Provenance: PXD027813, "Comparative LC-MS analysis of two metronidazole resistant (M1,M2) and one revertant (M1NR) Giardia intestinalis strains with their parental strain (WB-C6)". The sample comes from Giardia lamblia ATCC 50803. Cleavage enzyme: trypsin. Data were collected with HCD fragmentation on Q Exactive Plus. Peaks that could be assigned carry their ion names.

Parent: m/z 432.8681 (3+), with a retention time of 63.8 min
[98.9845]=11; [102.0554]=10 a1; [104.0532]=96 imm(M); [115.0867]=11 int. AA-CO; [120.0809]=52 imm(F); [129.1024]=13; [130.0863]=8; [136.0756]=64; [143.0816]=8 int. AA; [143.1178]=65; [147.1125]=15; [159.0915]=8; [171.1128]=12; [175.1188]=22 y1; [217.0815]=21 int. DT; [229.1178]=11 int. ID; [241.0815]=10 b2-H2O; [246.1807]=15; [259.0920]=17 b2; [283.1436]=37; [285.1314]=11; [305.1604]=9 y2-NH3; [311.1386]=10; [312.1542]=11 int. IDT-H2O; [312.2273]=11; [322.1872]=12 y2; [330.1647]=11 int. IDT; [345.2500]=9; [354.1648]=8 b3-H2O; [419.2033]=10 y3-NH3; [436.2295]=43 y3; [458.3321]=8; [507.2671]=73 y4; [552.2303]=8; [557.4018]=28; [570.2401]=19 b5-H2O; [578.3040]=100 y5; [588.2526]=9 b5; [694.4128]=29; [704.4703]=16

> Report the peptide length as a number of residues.
Peptide length = 11 residues.

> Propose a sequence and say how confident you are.
EEIDTMAANFR 0.99

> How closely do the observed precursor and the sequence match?
Calc. m/z 432.8678, error +0.7 ppm.

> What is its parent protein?
Giardin subunit beta (P15518, Giardia intestinalis), residues 105 to 115; number of other genes with the same peptide: 457.

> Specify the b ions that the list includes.
b2 and b5.